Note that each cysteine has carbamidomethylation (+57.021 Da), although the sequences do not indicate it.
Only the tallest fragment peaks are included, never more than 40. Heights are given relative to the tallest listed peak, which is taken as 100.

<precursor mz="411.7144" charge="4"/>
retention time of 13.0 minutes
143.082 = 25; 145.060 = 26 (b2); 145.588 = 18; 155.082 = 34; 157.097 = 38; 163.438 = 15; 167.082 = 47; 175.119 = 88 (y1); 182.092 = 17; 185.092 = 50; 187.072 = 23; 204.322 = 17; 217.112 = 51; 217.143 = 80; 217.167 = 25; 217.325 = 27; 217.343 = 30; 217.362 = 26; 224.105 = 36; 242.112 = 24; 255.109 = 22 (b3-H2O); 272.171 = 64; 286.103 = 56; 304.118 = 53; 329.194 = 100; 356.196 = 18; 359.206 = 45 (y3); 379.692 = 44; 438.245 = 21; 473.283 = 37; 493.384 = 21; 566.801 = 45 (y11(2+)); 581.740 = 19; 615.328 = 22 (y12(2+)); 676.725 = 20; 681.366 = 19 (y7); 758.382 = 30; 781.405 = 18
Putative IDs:
#1 GSQAAPSAHRPGPAPSR (prob. 0.90)
Monoisotopic mass: 1642.8288 Da
Bond coverage: 6 of 16
Source protein: Treacle ribosome biosis factor 1 (TCOF1, E1BHU1)
Location: 1139-1155
Observed mass: 1642.828 Da
Stretches of unproven order: G1-S2, Q3-A5, S7-R10, P11-A14, P15-S16

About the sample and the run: The origin of the sample is Bos taurus. The sample: material: anterior pituitary; time: 21 weeks of age. The enzyme used for digestion was trypsin. Measured on Q Exactive HF (HCD).